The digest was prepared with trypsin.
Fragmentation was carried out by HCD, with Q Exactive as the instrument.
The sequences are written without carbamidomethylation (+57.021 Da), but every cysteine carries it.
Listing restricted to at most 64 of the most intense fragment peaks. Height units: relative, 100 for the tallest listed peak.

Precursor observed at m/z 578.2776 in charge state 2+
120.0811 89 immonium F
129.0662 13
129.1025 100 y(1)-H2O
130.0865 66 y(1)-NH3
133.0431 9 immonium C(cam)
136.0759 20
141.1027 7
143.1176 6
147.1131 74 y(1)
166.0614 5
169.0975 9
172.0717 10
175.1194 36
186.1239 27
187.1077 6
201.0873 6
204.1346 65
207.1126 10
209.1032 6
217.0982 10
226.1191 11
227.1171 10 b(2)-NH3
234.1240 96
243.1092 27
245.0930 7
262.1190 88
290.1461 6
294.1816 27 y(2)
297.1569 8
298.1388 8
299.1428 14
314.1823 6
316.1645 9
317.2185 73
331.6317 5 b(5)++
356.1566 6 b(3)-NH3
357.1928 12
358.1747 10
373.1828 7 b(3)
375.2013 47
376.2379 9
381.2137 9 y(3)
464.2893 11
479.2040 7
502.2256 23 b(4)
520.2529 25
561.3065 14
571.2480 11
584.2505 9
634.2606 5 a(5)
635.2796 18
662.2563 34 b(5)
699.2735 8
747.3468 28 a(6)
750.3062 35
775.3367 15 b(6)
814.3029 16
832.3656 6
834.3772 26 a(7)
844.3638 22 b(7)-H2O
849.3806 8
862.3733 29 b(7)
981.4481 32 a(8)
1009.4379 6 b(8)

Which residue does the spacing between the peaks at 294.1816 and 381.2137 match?
The gap equals 87.0321 and corresponds to serine (S), which has a residue mass of 87.0320.

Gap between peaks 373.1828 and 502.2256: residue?
The difference is 129.0428, which corresponds to glutamate (E), residue mass 129.0426.

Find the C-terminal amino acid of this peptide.
Lysine, written K.

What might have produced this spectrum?
  SREECLSFK - 99%